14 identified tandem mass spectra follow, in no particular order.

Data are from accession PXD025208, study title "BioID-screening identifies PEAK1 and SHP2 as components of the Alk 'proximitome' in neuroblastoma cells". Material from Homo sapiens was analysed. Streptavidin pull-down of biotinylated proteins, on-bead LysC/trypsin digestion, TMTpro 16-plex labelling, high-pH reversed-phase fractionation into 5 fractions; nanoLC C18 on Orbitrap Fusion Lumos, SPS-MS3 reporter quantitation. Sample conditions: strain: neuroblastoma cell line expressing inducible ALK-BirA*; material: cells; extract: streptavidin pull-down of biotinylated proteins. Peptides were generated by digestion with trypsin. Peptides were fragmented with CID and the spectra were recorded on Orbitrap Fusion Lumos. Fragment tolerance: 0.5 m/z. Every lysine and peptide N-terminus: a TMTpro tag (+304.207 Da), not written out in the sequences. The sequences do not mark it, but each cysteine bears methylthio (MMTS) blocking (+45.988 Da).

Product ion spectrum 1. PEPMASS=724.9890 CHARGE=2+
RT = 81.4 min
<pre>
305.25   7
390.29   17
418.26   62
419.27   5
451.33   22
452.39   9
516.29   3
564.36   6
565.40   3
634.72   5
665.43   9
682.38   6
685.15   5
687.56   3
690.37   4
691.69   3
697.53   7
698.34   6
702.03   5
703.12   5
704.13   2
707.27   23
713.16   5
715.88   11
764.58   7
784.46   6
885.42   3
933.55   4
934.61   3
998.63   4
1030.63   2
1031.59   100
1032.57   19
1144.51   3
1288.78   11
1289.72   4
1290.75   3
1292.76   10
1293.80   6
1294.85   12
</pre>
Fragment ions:
451.33  y1
564.36  y2
665.43  y3
764.58  y4
1031.59  y7
516.29  y7++
418.26  b1
784.46  b5
885.42  b6
998.63  b7
390.29  a1
715.88  parent-H2O++
419.27  b1 isotope
452.39  y1 isotope
1032.57  y7 isotope
Leading candidate: IPGLVTLK
Est. probability: 99%
Modifications: only the fixed ones | Theoretical neutral mass: 1447.9623 Da | Matched intensity: 66% | Bonds covered: 5 of 7 | Protein: Protein TASOR (TASOR, Q9UK61) | Order taken from the database: P2-L4

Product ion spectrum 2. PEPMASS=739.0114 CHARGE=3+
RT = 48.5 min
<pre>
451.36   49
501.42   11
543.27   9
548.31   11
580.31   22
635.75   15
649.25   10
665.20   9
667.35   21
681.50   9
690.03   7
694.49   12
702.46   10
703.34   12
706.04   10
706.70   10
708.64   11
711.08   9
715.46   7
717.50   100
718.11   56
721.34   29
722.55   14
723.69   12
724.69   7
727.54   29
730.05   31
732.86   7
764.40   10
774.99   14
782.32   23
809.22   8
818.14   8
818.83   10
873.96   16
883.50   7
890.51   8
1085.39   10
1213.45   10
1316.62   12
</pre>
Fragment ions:
451.36  y1
580.31  y2
667.35  y3
782.32  y4
1085.39  b6
543.27  b6++
1213.45  b7
635.75  b8++
717.50  b9++
774.99  b10++
818.83  b11++
649.25  y3-H2O
764.40  y4-H2O
873.96  b12-H2O++
Leading candidate: DYDEEEQGYDSEK
Est. probability: 99%
Modifications: only the fixed ones | Theoretical neutral mass: 2214.0097 Da | Matched intensity: 47% | Bonds covered: 7 of 12 | Protein: Serine/arginine-rich splicing factor 11 (SRSF11, Q05519) | Order taken from the database: D1-E6

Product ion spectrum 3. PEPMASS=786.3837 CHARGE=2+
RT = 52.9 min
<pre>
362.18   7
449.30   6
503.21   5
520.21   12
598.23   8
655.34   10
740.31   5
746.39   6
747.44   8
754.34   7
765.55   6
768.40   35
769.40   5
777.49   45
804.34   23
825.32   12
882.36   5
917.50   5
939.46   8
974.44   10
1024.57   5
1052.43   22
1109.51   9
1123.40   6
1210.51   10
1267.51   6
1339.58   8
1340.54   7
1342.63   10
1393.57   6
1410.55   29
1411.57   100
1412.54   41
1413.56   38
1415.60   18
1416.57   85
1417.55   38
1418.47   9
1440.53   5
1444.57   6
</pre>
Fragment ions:
520.21  y6
747.44  y9
804.34  y10
917.50  y11
974.44  y12
1123.40  y13
1210.51  y14
362.18  b1
449.30  b2
598.23  b3
655.34  b4
768.40  b5
825.32  b6
882.36  b7
939.46  b8
1052.43  b9
1109.51  b10
503.21  y6-NH3
740.31  a5
1024.57  a9
777.49  parent-H2O++
769.40  b5 isotope
Leading candidate: GSCGIGGGIGGGSSR
Est. probability: 99%
Modifications: only the fixed ones | Theoretical neutral mass: 1570.7517 Da | Matched intensity: 38% | Bonds covered: 10 of 14 | Order taken from the database: G11-R15

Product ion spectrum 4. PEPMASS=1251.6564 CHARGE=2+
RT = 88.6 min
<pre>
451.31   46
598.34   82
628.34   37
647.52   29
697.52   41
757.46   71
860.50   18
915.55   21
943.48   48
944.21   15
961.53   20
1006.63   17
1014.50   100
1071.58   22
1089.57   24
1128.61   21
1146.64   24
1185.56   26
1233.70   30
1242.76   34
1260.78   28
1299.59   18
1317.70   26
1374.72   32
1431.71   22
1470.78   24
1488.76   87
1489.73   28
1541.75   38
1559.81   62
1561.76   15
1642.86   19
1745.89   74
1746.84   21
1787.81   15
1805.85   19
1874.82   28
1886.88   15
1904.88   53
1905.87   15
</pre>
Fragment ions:
451.31  y1
598.34  y2
697.52  y3
860.50  y4
961.53  y5
1089.57  y7
1146.64  y8
1260.78  y10
1317.70  y11
1374.72  y12
1431.71  y13
1488.76  y14
1559.81  y15
1745.89  y16
1874.82  y17
1006.63  y18++
628.34  b3
757.46  b4
943.48  b5
1014.50  b6
1071.58  b7
1128.61  b8
1185.56  b9
1299.59  b11
1541.75  b15
1642.86  b16
1805.85  b17
1904.88  b18
1787.81  b17-H2O
1886.88  b18-H2O
915.55  a5
1470.78  b14 or y14-H2O
1242.76  parent-H2O++
1489.73  y14 isotope
1746.84  y16 isotope
1905.87  b18 isotope
Leading candidate: SVHEWAGGGGGGGGATYVFK
Est. probability: 99%
Modifications: only the fixed ones | Theoretical neutral mass: 2501.2949 Da | Matched intensity: 94% | Bonds covered: 17 of 19 | Protein: ALK tyrosine kinase receptor (ALK, Q9UM73) | Order taken from the database: S1-V2, G14-A15

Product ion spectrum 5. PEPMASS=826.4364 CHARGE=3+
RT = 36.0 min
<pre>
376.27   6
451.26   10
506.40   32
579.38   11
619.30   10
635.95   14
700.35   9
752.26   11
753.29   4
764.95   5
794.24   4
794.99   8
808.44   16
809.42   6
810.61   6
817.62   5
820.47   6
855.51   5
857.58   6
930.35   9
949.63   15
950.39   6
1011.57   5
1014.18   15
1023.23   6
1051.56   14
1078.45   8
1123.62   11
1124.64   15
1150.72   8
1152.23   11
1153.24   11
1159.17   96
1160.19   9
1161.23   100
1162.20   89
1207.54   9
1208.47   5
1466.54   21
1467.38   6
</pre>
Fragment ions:
451.26  y1
579.38  y3
1011.57  y4
506.40  y4++
635.95  y7++
700.35  y8++
764.95  y9++
930.35  y13++
1023.23  y15++
1051.56  y16++
376.27  b1
619.30  b4
1078.45  b9
1207.54  b10
1466.54  b13
949.63  b8 or b14++
1014.18  b16++ or y15-H2O++
1208.47  b10 isotope
1467.38  b13 isotope
Leading candidate: AGGEGGSEEEGSDKGAK
Est. probability: 99%
Modifications: only the fixed ones | Theoretical neutral mass: 2476.2863 Da | Matched intensity: 33% | Bonds covered: 9 of 16 | Protein: Neurofilament medium polypeptide (NEFM, P07197) | Order taken from the database: G3-E4, G5-E8, G11-D13, G15-A16

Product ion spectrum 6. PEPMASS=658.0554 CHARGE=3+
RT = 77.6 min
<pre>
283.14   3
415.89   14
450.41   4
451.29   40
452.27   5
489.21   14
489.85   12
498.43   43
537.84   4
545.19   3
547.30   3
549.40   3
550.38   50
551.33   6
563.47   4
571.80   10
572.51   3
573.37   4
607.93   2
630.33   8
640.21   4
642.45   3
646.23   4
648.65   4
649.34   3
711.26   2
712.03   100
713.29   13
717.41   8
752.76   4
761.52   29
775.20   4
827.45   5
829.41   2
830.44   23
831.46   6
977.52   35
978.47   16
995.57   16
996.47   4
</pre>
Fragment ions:
451.29  y1
550.38  y2
827.45  y4
995.57  y6
498.43  y6++
571.80  y7++
547.30  b2
717.41  b4
830.44  b5
415.89  b5++
977.52  b6
489.21  b6++
537.84  b7++
573.37  b8++
630.33  b9++
712.03  b10++
761.52  b11++
642.45  b3-H2O
713.29  y3 or y10++
452.27  y1 isotope
551.33  y2 isotope
831.46  b5 isotope
978.47  b6 isotope
996.47  y6 isotope
Leading candidate: NQIGIFPANYVK
Est. probability: 99%
Modifications: only the fixed ones | Theoretical neutral mass: 1971.1439 Da | Matched intensity: 88% | Bonds covered: 9 of 11 | Protein: SH3 domain-containing protein 19 (SH3D19, Q5HYK7) | Order taken from the database: N1-Q2, I3-G4

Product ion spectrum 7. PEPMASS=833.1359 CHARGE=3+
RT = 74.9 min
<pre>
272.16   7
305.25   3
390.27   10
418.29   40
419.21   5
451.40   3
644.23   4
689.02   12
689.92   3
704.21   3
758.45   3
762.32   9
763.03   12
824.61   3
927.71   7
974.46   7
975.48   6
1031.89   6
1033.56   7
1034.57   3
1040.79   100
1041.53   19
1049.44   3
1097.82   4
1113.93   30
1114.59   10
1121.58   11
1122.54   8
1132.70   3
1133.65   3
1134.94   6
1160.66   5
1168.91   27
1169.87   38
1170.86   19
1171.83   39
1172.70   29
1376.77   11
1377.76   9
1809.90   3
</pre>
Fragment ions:
272.16  y2
1033.56  y6
1132.70  y7
1376.77  y9
689.02  y9++
762.32  y10++
927.71  y13++
1040.79  y15++
418.29  b1
644.23  b3
758.45  b4
974.46  b6
1121.58  b7
1113.93  b14++
1114.59  y7-H2O
390.27  a1
419.21  b1 isotope
1034.57  y6 isotope
1122.54  b7 isotope
1377.76  y9 isotope
Leading candidate: IPENSEFPFVSLKEPR
Est. probability: 99%
Modifications: only the fixed ones | Theoretical neutral mass: 2496.3874 Da | Matched intensity: 56% | Bonds covered: 8 of 15 | Protein: Lysine-specific demethylase RSBN1L (RSBN1L, Q6PCB5) | Order taken from the database: P2-E3, S5-E6, P8-F9, S11-E14, P15-R16

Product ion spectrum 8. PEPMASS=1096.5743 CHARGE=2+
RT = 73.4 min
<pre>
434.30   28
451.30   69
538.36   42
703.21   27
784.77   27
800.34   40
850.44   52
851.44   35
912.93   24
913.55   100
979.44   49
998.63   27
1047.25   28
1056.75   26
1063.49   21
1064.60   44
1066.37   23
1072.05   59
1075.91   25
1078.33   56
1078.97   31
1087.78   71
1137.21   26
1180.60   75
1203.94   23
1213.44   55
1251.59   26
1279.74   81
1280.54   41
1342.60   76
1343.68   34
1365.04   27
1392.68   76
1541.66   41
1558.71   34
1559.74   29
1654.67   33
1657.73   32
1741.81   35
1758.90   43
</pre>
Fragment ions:
451.30  y1
538.36  y2
800.34  y4
913.55  y5
1213.44  y8
1342.60  y9
1558.71  y11
1657.73  y12
1758.90  y13
850.44  b5
979.44  b6
1066.37  b7
1180.60  b8
1279.74  b9
1392.68  b10
1541.66  b11
1654.67  b12
1741.81  b13
703.21  b4-H2O
1251.59  a9
434.30  b1 or y1-NH3
1087.78  parent-H2O++
851.44  b5 isotope
1280.54  b9 isotope
1343.68  y9 isotope
1559.74  y11 isotope
Leading candidate: ETVSEESNVLCLSK
Est. probability: 99%
Modifications: only the fixed ones | Theoretical neutral mass: 2191.1362 Da | Matched intensity: 74% | Bonds covered: 12 of 13 | Protein: Elongation factor 2 (EEF2, P13639) | Order taken from the database: S4-E5

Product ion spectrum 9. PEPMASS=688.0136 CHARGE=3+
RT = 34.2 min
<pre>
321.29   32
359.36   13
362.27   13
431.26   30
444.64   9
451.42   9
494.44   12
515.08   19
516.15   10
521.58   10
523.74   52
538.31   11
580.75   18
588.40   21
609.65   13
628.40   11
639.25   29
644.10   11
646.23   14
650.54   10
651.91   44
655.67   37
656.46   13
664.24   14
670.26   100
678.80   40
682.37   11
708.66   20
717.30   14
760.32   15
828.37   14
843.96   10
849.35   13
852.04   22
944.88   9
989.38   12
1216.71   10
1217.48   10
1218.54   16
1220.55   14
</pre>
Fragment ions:
431.26  y4
646.23  y6
760.32  y7
444.64  y8++
580.75  y11++
609.65  y12++
717.30  b4
989.38  b7
523.74  b8++
651.91  b10++
708.66  b11++
852.04  b14++
944.88  b16++
828.37  b5-NH3
Leading candidate: DSPLQGSGQQNSQAGQR
Est. probability: 99%
Modifications: only the fixed ones | Theoretical neutral mass: 2061.0160 Da | Matched intensity: 36% | Bonds covered: 11 of 16 | Protein: Mitogen-activated protein kinase kinase kinase kinase 4 (MAP4K4, O95819) | Order taken from the database: D1-L4, S12-Q13, G15-Q16

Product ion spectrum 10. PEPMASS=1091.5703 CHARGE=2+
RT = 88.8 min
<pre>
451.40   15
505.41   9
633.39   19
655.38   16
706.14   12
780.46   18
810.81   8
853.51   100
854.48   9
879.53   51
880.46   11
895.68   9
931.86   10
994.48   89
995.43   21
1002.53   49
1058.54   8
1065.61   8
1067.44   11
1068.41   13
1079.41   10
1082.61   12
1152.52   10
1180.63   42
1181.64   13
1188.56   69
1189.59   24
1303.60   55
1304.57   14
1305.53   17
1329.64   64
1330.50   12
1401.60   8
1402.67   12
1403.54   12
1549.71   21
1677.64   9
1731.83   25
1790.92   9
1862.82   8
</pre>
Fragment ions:
451.40  y1
655.38  y3
853.51  y5
1002.53  y6
1188.56  y7
1303.60  y8
1402.67  y9
1549.71  y10
1790.92  y12
505.41  b2
633.39  b3
780.46  b4
879.53  b5
994.48  b6
1180.63  b7
1329.64  b8
1731.83  b12
1082.61  parent-H2O++
854.48  y5 isotope
880.46  b5 isotope
995.43  b6 isotope
1181.64  b7 isotope
1189.59  y7 isotope
1304.57  y8 isotope
1330.50  b8 isotope
1403.54  y9 isotope
Leading candidate: SIQFVDWCPTGFK
Est. probability: 99%
Modifications: only the fixed ones | Theoretical neutral mass: 2181.1248 Da | Matched intensity: 85% | Bonds covered: 10 of 12 | Order taken from the database: P9-T10, G11-F12

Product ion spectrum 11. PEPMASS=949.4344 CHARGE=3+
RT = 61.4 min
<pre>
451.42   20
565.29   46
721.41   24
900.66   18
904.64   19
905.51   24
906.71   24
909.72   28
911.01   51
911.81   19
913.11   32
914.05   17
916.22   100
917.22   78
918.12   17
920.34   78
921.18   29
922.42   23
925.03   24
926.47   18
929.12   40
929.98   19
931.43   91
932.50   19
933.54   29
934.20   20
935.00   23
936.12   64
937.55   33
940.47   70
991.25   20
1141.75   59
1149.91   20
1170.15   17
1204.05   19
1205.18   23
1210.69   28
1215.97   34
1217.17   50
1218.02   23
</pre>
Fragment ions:
451.42  y1
565.29  y3
721.41  y5
1170.15  b19++
1205.18  y20-H2O++
1141.75  b18++ or y18++
Leading candidate: DGSLEDDEDEEDDLDEGVGGK
Est. probability: 90%
Modifications: only the fixed ones | Theoretical neutral mass: 2845.2758 Da | Matched intensity: 14% | Bonds covered: 4 of 20 | Protein: General transcription factor 3C polypeptide 1 (GTF3C1, Q12789) | Order taken from the database: D1-E16, G17-V18

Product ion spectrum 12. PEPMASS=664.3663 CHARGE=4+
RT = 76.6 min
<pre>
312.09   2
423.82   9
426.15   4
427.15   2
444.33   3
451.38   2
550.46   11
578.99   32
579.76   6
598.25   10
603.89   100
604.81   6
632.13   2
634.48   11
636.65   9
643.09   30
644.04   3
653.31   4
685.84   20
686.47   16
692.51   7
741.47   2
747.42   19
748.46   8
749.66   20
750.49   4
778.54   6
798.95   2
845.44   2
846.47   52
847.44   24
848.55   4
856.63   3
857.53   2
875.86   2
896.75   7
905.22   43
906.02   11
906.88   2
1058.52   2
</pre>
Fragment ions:
451.38  y1
444.33  y4++
550.46  y6++
578.99  y7++
643.09  y8++
692.51  y9++
749.66  y10++
798.95  y11++
856.63  y12++
905.22  y13++
603.89  y13+++
747.42  b4
846.47  b5
423.82  b5++
1058.52  b7
685.84  b10++
778.54  b12++
636.65  b9++ or y14+++
748.46  b4 isotope
847.44  b5 isotope
Leading candidate: VDIDVPDVNVQGPDWHLK
Est. probability: 99%
Modifications: only the fixed ones | Theoretical neutral mass: 2653.4361 Da | Matched intensity: 80% | Bonds covered: 11 of 17 | Protein: Neuroblast differentiation-associated protein AHNAK (AHNAK, Q09666) | Order taken from the database: V1-D4, P13-D14, W15-L17

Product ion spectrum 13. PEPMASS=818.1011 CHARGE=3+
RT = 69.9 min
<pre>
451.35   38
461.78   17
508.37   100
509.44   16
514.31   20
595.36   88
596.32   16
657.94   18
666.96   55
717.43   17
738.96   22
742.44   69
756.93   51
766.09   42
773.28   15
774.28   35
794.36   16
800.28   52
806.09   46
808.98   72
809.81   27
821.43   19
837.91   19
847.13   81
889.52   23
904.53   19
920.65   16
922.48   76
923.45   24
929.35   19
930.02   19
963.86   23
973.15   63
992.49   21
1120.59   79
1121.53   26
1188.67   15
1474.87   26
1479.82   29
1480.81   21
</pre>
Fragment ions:
451.35  y1
508.37  y2
595.36  y3
742.44  y4
889.52  y5
666.96  y10++
717.43  y11++
766.09  y12++
821.43  b5
922.48  b6
461.78  b6++
1120.59  b8
738.96  b12++
929.35  b15++
973.15  b16++
657.94  y10-H2O++
904.53  b6-H2O
847.13  b14-H2O++
920.65  b15-H2O++
992.49  b17-H2O++
509.44  y2 isotope
596.32  y3 isotope
923.45  b6 isotope
1121.53  b8 isotope
Leading candidate: TAESQTPTPSATSFFSGK
Est. probability: 99%
Modifications: only the fixed ones | Theoretical neutral mass: 2451.2779 Da | Matched intensity: 66% | Bonds covered: 10 of 17 | Protein: Double-stranded RNA-specific adenosine deaminase (ADAR, P55265) | Order taken from the database: T1-Q5, P9-T12

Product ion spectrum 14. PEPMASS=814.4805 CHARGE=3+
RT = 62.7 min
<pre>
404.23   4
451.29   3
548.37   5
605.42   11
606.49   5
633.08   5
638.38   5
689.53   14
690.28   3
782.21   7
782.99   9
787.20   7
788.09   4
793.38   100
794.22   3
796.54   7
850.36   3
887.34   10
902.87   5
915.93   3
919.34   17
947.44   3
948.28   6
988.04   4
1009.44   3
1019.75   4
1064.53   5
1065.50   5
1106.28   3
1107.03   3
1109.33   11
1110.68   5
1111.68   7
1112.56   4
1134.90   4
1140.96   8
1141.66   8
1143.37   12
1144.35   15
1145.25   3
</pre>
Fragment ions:
451.29  y1
548.37  y2
605.42  y3
633.08  y6++
689.53  y7++
796.54  y9++
404.23  b1
638.38  b3
850.36  b5
1064.53  b7
919.34  b11++
947.44  b12++
606.49  y3 isotope
Leading candidate: VSM[+15.9949]PDVDLNLKGPK
Est. probability: 99%
Modifications: oxidation on M3 | Theoretical neutral mass: 2440.4181 Da | Matched intensity: 26% | Bonds covered: 8 of 13 | Protein: Neuroblast differentiation-associated protein AHNAK (AHNAK, Q09666) | Order taken from the database: S2-M3, P4-D5, V6-D7, N9-K11